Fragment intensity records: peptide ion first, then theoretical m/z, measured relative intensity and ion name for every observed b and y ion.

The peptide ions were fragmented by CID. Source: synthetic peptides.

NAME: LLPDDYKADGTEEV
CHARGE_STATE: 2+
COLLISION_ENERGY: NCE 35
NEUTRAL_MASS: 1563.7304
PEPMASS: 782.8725
m/e | Int. | label
227.175 | 2 | b2
247.129 | 2 | y2
324.228 | 1 | b3
376.171 | 2 | y3
424.703 | 1 | y8^2
439.255 | 1 | b4
477.219 | 1 | y4
506.235 | 3 | y9^2
516.256 | 2 | b9^2
534.241 | 6 | y5
544.767 | 1 | b10^2
554.282 | 5 | b5
563.749 | 1 | y10^2
621.262 | 2 | y11^2
649.268 | 7 | y6
659.812 | 3 | b12^2
669.788 | 999 | y12^2
717.345 | 11 | b6
720.305 | 10 | y7
724.333 | 33 | b13^2
726.330 | 11 | y13^2
845.440 | 3 | b7
848.400 | 8 | y8
916.477 | 5 | b8
1011.463 | 15 | y9
1031.504 | 7 | b9
1088.526 | 2 | b10
1126.490 | 8 | y10
1189.573 | 4 | b11
1241.517 | 2 | y11
1318.616 | 8 | b12
1338.570 | 52 | y12
1447.659 | 1 | b13
1451.654 | 1 | y13
$$$$

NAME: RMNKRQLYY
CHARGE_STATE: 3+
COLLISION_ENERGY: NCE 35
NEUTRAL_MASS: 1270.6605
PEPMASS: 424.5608
m/e | Int. | label
182.081 | 114 | y1
265.647 | 1 | b4^2
288.149 | 3 | b2
343.698 | 28 | b5^2
345.145 | 54 | y2
371.698 | 2 | y5^2
402.192 | 9 | b3
407.727 | 36 | b6^2
435.745 | 2 | y6^2
458.229 | 3 | y3
464.269 | 151 | b7^2
492.767 | 2 | y7^2
530.287 | 5 | b4
545.801 | 999 | b8^2
558.287 | 2 | y8^2
586.287 | 2 | y4
686.388 | 1 | b5
742.388 | 3 | y5
814.446 | 1 | b6
870.483 | 1 | y6
927.531 | 1 | b7
984.526 | 1 | y7
$$$$

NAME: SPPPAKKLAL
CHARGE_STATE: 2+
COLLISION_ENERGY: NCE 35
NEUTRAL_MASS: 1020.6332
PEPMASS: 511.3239
m/e | Int. | label
185.092 | 112 | b2
203.139 | 25 | y2
282.145 | 43 | b3
316.223 | 5 | y3
322.229 | 1 | y6^2
353.716 | 103 | b7^2
370.755 | 51 | y7^2
379.198 | 2 | b4
410.258 | 84 | b8^2
419.281 | 999 | y8^2
444.318 | 15 | y4
445.777 | 131 | b9^2
450.235 | 5 | b5
467.808 | 149 | y9^2
572.413 | 7 | y5
578.330 | 7 | b6
643.450 | 13 | y6
706.425 | 100 | b7
740.503 | 157 | y7
819.509 | 56 | b8
837.556 | 484 | y8
890.546 | 3 | b9
934.608 | 1 | y9
$$$$

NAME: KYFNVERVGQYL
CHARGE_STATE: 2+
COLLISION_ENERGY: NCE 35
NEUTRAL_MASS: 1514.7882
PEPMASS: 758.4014
m/e | Int. | label
292.166 | 117 | b2
295.165 | 136 | y2
368.211 | 5 | y6^2
391.198 | 5 | b6^2
423.224 | 18 | y3
439.234 | 107 | b3
469.248 | 12 | b7^2
480.245 | 19 | y4
482.267 | 2 | y8^2
518.782 | 17 | b8^2
539.288 | 16 | y9^2
547.293 | 49 | b9^2
553.277 | 38 | b4
579.314 | 63 | y5
611.322 | 556 | b10^2
612.822 | 30 | y10^2
652.345 | 147 | b5
692.854 | 999 | b11^2
694.354 | 129 | y11^2
735.415 | 471 | y6
781.388 | 86 | b6
864.457 | 717 | y7
937.489 | 218 | b7
963.526 | 306 | y8
1036.557 | 298 | b8
1077.569 | 500 | y9
1093.579 | 190 | b9
1221.637 | 111 | b10
1224.637 | 744 | y10
1384.701 | 3 | b11
1387.700 | 475 | y11
$$$$

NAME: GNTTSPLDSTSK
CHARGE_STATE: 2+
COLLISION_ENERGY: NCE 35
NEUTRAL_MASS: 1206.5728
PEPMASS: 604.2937
m/e | Int. | label
172.072 | 24 | b2
234.145 | 16 | y2
273.119 | 125 | b3
335.193 | 38 | y3
374.167 | 112 | b4
374.198 | 112 | y7^2
417.714 | 8 | y8^2
422.225 | 110 | y4
461.199 | 226 | b5
468.238 | 5 | y9^2
518.761 | 224 | y10^2
537.251 | 104 | y5
558.252 | 7 | b6
575.783 | 14 | y11^2
650.336 | 22 | y6
671.336 | 21 | b7
747.388 | 999 | y7
786.363 | 62 | b8
834.420 | 840 | y8
873.395 | 24 | b9
935.468 | 417 | y9
974.443 | 22 | b10
1036.516 | 190 | y10
1061.475 | 12 | b11
$$$$

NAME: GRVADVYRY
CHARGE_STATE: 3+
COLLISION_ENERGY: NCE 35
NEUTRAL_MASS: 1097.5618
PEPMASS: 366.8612
m/e | Int. | label
157.103 | 9 | b3^2
182.081 | 48 | y1
192.621 | 11 | b4^2
214.130 | 12 | b2
250.135 | 81 | b5^2
251.126 | 217 | y3^2
299.669 | 953 | b6^2
300.661 | 210 | y4^2
313.198 | 13 | b3
338.182 | 173 | y2
358.174 | 313 | y5^2
381.201 | 71 | b7^2
384.235 | 62 | b4
393.693 | 5 | y6^2
443.227 | 5 | y7^2
459.251 | 94 | b8^2
499.262 | 248 | b5
501.246 | 999 | y3
521.277 | 8 | y8^2
598.331 | 114 | b6
600.314 | 81 | y4
715.341 | 21 | y5
$$$$

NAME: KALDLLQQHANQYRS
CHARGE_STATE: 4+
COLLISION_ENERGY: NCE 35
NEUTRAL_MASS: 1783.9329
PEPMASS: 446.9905
m/e | Int. | label
157.115 | 5 | b3^2
200.139 | 5 | b2
213.111 | 2 | y3^2
262.151 | 15 | y2
271.171 | 6 | b5^2
277.140 | 10 | y4^2
313.223 | 10 | b3
327.713 | 280 | b6^2
334.162 | 18 | y5^2
335.162 | 16 | y8^3
369.680 | 24 | y6^2
377.848 | 207 | y9^3
391.742 | 93 | b7^2
411.563 | 76 | b11^3
415.543 | 198 | y10^3
425.214 | 88 | y3
428.250 | 289 | b4
438.210 | 195 | y7^2
454.249 | 33 | b12^3
455.771 | 8 | b8^2
502.239 | 241 | y8^2
508.604 | 16 | b13^3
524.301 | 33 | b9^2
541.334 | 733 | b5
553.273 | 30 | y4
559.819 | 42 | b10^2
560.637 | 73 | b14^3
566.268 | 999 | y9^2
616.841 | 180 | b11^2
622.810 | 100 | y10^2
654.419 | 96 | b6
667.316 | 7 | y5
679.352 | 3 | y11^2
680.870 | 20 | b12^2
738.353 | 3 | y6
762.402 | 3 | b13^2
782.477 | 5 | b7
793.408 | 2 | y13^2
828.926 | 1 | y14^2
875.412 | 5 | y7
1003.470 | 1 | y8
$$$$

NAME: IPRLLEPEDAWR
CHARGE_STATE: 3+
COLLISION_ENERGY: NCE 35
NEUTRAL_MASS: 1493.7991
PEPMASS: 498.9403
m/e | Int. | label
175.119 | 9 | y1
181.103 | 1 | y2^2
211.144 | 5 | b2
216.621 | 1 | y3^2
240.668 | 2 | b4^2
274.135 | 7 | y4^2
297.210 | 26 | b5^2
338.656 | 4 | y5^2
361.732 | 313 | b6^2
367.245 | 5 | b3
387.182 | 999 | y6^2
410.258 | 49 | b7^2
432.235 | 49 | y3
451.704 | 13 | y7^2
474.779 | 171 | b8^2
480.329 | 29 | b4
532.293 | 54 | b9^2
547.262 | 156 | y4
567.811 | 140 | b10^2
593.413 | 60 | b5
642.838 | 38 | y10^2
660.851 | 115 | b11^2
676.305 | 37 | y5
691.365 | 233 | y11^2
722.456 | 560 | b6
773.358 | 259 | y6
902.400 | 11 | y7
948.551 | 4 | b8
1015.484 | 1 | y8
1063.578 | 1 | b9
1134.615 | 1 | b10
$$$$

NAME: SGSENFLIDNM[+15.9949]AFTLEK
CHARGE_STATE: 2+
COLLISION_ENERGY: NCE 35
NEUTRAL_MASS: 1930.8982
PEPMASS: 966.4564
m/e | Int. | label
276.155 | 11 | y2
361.135 | 10 | b4
389.239 | 65 | y3
475.178 | 27 | b5
485.239 | 4 | y8^2
490.287 | 218 | y4
599.295 | 9 | y10^2
622.247 | 78 | b6
637.356 | 131 | y5
708.393 | 129 | y6
729.371 | 4 | y12^2
735.331 | 109 | b7
786.392 | 25 | y13^2
848.415 | 201 | b8
850.914 | 29 | y14^2
855.428 | 72 | y7
894.430 | 18 | y15^2
963.442 | 1 | b9
969.471 | 14 | y8
1077.485 | 20 | b10
1084.498 | 999 | y9
1197.582 | 622 | y10
1224.520 | 41 | b11
1295.557 | 45 | b12
1310.666 | 394 | y11
1442.626 | 83 | b13
1457.734 | 104 | y12
1543.673 | 30 | b14
1571.777 | 36 | y13
1656.757 | 29 | b15
1700.820 | 1 | y14
1785.800 | 37 | b16
1787.852 | 20 | y15
$$$$

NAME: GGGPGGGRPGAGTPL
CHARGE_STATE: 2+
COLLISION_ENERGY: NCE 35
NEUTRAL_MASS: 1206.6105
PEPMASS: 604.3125
m/e | Int. | label
172.072 | 1 | b3
229.155 | 484 | y2
269.124 | 10 | b4
326.146 | 40 | b5
330.202 | 20 | y3
347.175 | 2 | b9^2
383.167 | 40 | b6
387.224 | 9 | y4
411.204 | 2 | b11^2
413.233 | 1 | y9^2
440.189 | 21 | b7
441.743 | 1 | y10^2
458.261 | 6 | y5
470.254 | 1 | y11^2
490.239 | 161 | b13^2
515.282 | 6 | y6
518.780 | 334 | y12^2
538.765 | 127 | b14^2
547.291 | 244 | y13^2
575.802 | 11 | y14^2
596.290 | 246 | b8
612.335 | 188 | y7
693.343 | 6 | b9
750.364 | 21 | b10
768.436 | 32 | y8
821.401 | 92 | b11
825.458 | 97 | y9
878.423 | 37 | b12
882.479 | 81 | y10
939.501 | 26 | y11
979.470 | 999 | b13
1036.553 | 4 | y12
1093.575 | 1 | y13
$$$$

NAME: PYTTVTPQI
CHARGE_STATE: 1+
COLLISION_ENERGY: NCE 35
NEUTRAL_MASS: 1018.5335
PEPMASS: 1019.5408
m/e | Int. | label
357.213 | 244 | y3
362.171 | 132 | b3
458.261 | 469 | y4
463.219 | 77 | b4
557.329 | 34 | y5
562.287 | 162 | b5
658.377 | 26 | y6
663.335 | 999 | b6
759.425 | 48 | y7
760.388 | 55 | b7
888.446 | 151 | b8
922.488 | 9 | y8
$$$$

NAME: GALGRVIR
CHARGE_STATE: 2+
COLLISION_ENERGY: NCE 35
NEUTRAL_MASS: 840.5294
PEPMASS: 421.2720
m/e | Int. | label
129.066 | 40 | b2
175.119 | 723 | y1
228.140 | 13 | b5^2
242.150 | 63 | b3
272.190 | 21 | y4^2
277.674 | 7 | b6^2
288.203 | 103 | y2
299.171 | 25 | b4
300.701 | 53 | y5^2
334.216 | 3 | b7^2
357.243 | 150 | y6^2
387.271 | 241 | y3
392.761 | 37 | y7^2
455.272 | 145 | b5
543.373 | 11 | y4
554.341 | 169 | b6
600.394 | 59 | y5
667.425 | 999 | b7
713.478 | 20 | y6
$$$$